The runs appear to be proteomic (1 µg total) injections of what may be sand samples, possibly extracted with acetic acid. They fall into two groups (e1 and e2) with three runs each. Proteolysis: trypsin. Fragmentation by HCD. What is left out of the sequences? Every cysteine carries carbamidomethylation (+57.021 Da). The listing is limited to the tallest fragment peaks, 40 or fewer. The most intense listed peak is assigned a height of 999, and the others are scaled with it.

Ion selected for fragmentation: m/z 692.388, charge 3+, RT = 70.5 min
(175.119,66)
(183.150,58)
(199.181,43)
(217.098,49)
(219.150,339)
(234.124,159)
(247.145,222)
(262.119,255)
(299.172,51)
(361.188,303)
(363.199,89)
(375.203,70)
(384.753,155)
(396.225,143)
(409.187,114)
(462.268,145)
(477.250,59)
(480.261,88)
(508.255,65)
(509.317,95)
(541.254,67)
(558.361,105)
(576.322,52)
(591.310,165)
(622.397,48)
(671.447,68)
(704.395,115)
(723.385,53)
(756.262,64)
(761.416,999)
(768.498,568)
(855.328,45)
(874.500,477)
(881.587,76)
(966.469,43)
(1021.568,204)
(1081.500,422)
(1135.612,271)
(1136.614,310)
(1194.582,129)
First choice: ILVHMENEDILPLGQILK 0.90
Formula: C94H159N23O27S | Calculated mass: 2074.1496 Da | Bond coverage: 7 of 17 | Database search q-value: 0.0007 | Measured neutral mass: 2074.142 Da | Order not fixed by the main ion series: I1-E6, N7-E8, G14-K18
Identified fragments:
199.181	a2
299.172	internal-LGQ
384.753	y7 2+
396.225	internal-PLGQ
541.254	b9 2+
558.361	y5
622.397	internal-PLGQIL
671.447	y6
723.385	b6
768.498	y7
881.587	y8
966.469	b8
1081.500	b9
1194.582	b10